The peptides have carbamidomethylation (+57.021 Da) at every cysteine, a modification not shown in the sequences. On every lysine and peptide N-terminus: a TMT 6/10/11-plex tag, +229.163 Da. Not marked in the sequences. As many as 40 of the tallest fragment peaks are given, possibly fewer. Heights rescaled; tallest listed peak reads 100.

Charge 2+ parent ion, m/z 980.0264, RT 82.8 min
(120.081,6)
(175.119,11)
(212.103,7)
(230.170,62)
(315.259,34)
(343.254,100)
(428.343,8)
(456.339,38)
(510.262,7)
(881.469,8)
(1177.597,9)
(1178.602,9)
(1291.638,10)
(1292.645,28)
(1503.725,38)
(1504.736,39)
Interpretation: LIPDNPAEMALVYQR, probable, 90%
Modifications: only the fixed ones | Molecular formula: C85[13C]4H144N21[15N]O25S | Bonds covered: 5 of 14 | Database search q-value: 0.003 | Source protein: Glutathione S-transferase rho (gstr, Q1L907) | Position in protein: 88-102 | Stretches of unproven order: P3-D4, P6-Q14
Matched peaks:
175.119  y1
212.103  internal-NP
230.170  whole tag
315.259  a1
343.254  b1
428.343  a2
456.339  b2
1177.597  y10
1178.602  y10 isotope
1291.638  y11
1503.725  y13
1504.736  y13 isotope

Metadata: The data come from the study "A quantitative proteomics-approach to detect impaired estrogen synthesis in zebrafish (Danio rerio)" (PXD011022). Taxon: Danio rerio. Sample details: material: liver; time: 21 days exposure. Digestion enzyme: trypsin. Recorded on Q Exactive.